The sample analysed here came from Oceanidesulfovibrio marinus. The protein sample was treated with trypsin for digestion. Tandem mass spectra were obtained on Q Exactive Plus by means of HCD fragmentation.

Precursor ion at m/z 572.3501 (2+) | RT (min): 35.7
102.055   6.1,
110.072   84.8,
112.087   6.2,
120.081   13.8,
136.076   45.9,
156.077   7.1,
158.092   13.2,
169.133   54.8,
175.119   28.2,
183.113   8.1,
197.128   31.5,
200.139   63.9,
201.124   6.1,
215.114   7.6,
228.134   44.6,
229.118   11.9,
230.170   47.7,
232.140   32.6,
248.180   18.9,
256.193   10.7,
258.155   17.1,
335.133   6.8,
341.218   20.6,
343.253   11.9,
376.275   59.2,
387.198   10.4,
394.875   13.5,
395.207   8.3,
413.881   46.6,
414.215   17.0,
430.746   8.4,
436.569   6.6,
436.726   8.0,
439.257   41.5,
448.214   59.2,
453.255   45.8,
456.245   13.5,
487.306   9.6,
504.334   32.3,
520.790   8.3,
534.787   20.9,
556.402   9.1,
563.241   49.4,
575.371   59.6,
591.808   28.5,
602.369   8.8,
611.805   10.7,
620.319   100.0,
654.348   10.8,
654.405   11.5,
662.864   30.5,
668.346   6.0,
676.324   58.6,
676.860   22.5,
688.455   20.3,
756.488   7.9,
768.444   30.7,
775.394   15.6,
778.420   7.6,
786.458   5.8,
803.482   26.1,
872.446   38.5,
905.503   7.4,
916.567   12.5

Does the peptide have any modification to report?
Yes, the peptide carries a TMT 6/10/11-plex tag on K8.

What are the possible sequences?
NLLDIAQK[+229.1629] (secure, 99%)

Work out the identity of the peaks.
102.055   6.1 none,
110.072   84.8 none,
112.087   6.2 none,
120.081   13.8 none,
136.076   45.9 none,
156.077   7.1 none,
158.092   13.2 none,
169.133   54.8 none,
175.119   28.2 none,
183.113   8.1 none,
197.128   31.5 none,
200.139   63.9 a2,
201.124   6.1 none,
215.114   7.6 none,
228.134   44.6 b2,
229.118   11.9 none,
230.170   47.7 whole tag,
232.140   32.6 none,
248.180   18.9 none,
256.193   10.7 none,
258.155   17.1 none,
335.133   6.8 none,
341.218   20.6 b3,
343.253   11.9 none,
376.275   59.2 y1,
387.198   10.4 none,
394.875   13.5 none,
395.207   8.3 none,
413.881   46.6 none,
414.215   17.0 none,
430.746   8.4 none,
436.569   6.6 none,
436.726   8.0 none,
439.257   41.5 none,
448.214   59.2 none,
453.255   45.8 none,
456.245   13.5 b4,
487.306   9.6 y2-17,
504.334   32.3 y2,
520.790   8.3 none,
534.787   20.9 none,
556.402   9.1 none,
563.241   49.4 none,
575.371   59.6 y3,
591.808   28.5 none,
602.369   8.8 none,
611.805   10.7 none,
620.319   100.0 none,
654.348   10.8 none,
654.405   11.5 none,
662.864   30.5 none,
668.346   6.0 none,
676.324   58.6 none,
676.860   22.5 none,
688.455   20.3 y4,
756.488   7.9 none,
768.444   30.7 none,
775.394   15.6 none,
778.420   7.6 none,
786.458   5.8 y5-17,
803.482   26.1 y5,
872.446   38.5 none,
905.503   7.4 none,
916.567   12.5 y6

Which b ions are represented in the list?
b2, b3 and b4.